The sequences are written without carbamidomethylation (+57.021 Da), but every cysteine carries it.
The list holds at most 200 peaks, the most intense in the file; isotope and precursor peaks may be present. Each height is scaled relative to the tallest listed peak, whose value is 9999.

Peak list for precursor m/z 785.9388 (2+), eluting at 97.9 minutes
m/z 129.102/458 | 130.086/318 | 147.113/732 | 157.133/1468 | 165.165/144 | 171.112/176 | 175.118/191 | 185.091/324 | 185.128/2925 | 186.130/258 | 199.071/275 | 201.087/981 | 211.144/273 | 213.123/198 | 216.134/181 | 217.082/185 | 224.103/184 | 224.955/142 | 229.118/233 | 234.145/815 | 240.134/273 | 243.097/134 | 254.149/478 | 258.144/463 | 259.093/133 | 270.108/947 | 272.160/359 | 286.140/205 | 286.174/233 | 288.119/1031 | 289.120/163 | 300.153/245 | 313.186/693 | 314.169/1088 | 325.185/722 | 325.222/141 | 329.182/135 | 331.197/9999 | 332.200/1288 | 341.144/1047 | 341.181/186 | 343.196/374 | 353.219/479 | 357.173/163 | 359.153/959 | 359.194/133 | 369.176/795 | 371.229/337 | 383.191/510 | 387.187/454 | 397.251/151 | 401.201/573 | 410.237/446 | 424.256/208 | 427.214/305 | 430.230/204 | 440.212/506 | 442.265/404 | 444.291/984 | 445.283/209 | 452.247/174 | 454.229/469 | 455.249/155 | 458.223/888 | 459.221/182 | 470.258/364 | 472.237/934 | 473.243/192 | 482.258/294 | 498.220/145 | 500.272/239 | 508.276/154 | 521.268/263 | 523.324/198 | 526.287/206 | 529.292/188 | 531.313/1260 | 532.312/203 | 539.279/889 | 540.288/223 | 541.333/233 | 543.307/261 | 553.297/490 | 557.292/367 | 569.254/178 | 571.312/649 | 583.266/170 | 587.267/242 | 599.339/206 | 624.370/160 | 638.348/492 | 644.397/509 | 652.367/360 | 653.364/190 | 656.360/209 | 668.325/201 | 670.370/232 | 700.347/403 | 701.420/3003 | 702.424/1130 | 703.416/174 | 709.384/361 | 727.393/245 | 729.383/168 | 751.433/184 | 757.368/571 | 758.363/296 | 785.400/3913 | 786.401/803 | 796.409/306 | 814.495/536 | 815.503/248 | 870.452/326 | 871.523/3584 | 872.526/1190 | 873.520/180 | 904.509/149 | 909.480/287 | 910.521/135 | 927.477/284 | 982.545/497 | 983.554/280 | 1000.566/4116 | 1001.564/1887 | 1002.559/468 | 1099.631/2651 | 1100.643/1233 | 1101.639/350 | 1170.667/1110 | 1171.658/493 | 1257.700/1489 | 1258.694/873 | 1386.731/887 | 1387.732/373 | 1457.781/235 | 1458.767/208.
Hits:
1. IAESAVEGIGLSIPSK [high, 99%]
Modified residues: none
Precursor error: +1.1 ppm
Cleavages seen: 14 of 15
Species: Bacillus atrophaeus
Precursor neutral mass: 1569.863 Da
Peak assignments:
- y3+, 331.197
- y10+, 1000.566
- y9+, 871.523
- y7+, 701.420
- b2+, 185.128
- y11+, 1099.631
- y10+ isotope, 1001.564
- y13+, 1257.700
- a2+, 157.133
- y3+ isotope, 332.200
- y5+, 531.313
- y11+ isotope, 1100.643
- y9+ isotope, 872.526
- y7+ isotope, 702.424
- y12+, 1170.667
- b3+, 314.169
- int(AES), 288.119
- int(AE), 201.087
- int(AESA), 359.153
- int(AES-H2O), 270.108
- b5+, 472.237
- y14+, 1386.731
- y13+ isotope, 1258.694
- y2+, 234.145
- y1+, 147.113
- y3-H2O+, 313.186
- b6+, 571.312
- b4+, 401.201
- b8+, 757.368
- y8+, 814.495
- b4-H2O+, 383.191
- y6+, 644.397
- y10-H2O+, 982.545
- b6-H2O+, 553.297
- b5-H2O+, 454.229
- y10+ 2nd isotope, 1002.559
- int(SAV), 258.144
- y1-H2O+, 129.102
- int(ESAV), 387.187
- b7+, 700.347
- y14+ isotope, 1387.732
- y11+ 2nd isotope, 1101.639
- int(IGLS), 371.229
- b9+, 870.452
- int(PS), 185.091
- y1-NH3+, 130.086
- b10+, 927.477
- y10-H2O+ isotope, 983.554
- int(ES-H2O), 199.071
- int(IP), 211.144
- int(SAV-H2O), 240.134
- b2+ isotope, 186.130
- y8+ isotope, 815.503
- int(AVE), 300.153
- y15+, 1457.781
- int(VE), 229.118
- a3+, 286.174
- int(VEG), 286.140
- y5+ isotope, 532.312
- b5+ isotope, 473.243
- int(ES), 217.082
- y2-H2O+, 216.134
- int(AV), 171.112
- int(AES) isotope, 289.120
- int(AVEG), 357.173

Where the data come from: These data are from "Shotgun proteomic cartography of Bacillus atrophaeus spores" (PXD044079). Source organism: Bacillus atrophaeus ATCC 9372. Sample details: strain: ATCC 9372; material: spores; extract: SDS-PAGE single band, trypsin digest. Peptides were produced with trypsin as the protease. Data were collected on Q Exactive HF.